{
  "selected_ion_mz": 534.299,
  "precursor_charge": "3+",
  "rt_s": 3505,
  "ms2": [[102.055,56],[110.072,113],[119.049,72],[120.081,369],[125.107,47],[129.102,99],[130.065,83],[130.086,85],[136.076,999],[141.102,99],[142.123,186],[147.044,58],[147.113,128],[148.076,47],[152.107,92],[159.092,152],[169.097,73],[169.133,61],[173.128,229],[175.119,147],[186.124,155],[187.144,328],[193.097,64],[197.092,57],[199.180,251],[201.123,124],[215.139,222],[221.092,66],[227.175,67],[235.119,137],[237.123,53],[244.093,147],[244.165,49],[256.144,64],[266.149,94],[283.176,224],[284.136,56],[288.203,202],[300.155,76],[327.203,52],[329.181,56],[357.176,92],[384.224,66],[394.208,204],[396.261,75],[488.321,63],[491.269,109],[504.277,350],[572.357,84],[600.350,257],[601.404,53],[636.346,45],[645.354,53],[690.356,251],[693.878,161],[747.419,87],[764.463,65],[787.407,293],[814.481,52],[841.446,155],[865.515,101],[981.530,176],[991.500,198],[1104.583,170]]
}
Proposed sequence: LTPK(cam)IGFPWSEIR [good]
Explained intensity: 41%
Backbone bonds with an ion: 9 of 12
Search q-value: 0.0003
Order not shown by the fragments: L1-T2, G6-F7, S10-E11
Annotated peaks: 175.12 = y1 | 288.20 = y2 | 504.28 = y4 | 690.36 = y5 | 787.41 = y6 | 394.21 = y6++ | 991.50 = y8 | 1104.58 = y9 | 645.35 = y10++ | 693.88 = y11++ | 215.14 = b2 | 814.48 = b7 | 636.35 = y10-H2O++ | 187.14 = a2 | 384.22 = internal-TPK(cam) | 396.26 = internal-PK(cam)I | 600.35 = internal-PK(cam)IGF | 102.06 = imm E | 120.08 = imm F | 159.09 = imm W

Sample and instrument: Species in the dataset: Homo sapiens and Mus musculus. Sample details: strain: 4T1 (breast cancer cell line); material: exosomes from cell culture supernatant; extract: sequential ultracentrifugation, tryptic digest. The peptides come from proteins digested with trypsin. Peptides were fragmented with HCD.